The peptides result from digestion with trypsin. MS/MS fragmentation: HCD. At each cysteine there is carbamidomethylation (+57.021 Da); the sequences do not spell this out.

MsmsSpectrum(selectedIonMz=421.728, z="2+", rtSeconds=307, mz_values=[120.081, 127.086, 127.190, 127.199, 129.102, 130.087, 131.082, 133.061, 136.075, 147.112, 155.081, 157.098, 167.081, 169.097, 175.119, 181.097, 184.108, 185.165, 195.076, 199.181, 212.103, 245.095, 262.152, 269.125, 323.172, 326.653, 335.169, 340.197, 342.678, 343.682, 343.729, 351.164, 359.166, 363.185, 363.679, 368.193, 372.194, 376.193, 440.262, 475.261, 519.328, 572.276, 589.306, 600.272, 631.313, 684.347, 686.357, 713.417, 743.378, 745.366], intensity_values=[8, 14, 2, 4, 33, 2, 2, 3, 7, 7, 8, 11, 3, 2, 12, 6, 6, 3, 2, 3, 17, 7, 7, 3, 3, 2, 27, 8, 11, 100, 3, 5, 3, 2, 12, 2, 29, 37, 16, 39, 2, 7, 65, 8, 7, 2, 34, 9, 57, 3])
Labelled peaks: 175.119: y1 +R | 262.152: y2 +S | 376.193: y3 +N | 475.261: y4 +V | 589.306: y5 +N | 686.357: y6 +P | 343.682: y6 2+ | 743.378: y7 +G | 372.194: y7 2+ | 157.098: b2 +VG | 368.193: b4 +PN | 359.166: y3-NH3 | 572.276: y5-NH3 | 335.169: y6-NH3 2+ | 363.185: y7-H2O 2+ | 363.679: y7-NH3 2+ | 351.164: b4-NH3 | 129.102: a2 | 340.197: a4 | 127.086: int GP-CO | 155.081: int GP | 184.108: int PN-CO | 212.103: int PN | 269.125: int GPN
Proposed peptides:
1. VGPNVNSR	99%
Mods: none
Molecular formula: C34H59N13O12
Calculated mass: 841.4406 Da
Share of listed intensity explained: 81%
Observed mass: 841.441 Da
Order not fixed by the main ion series: none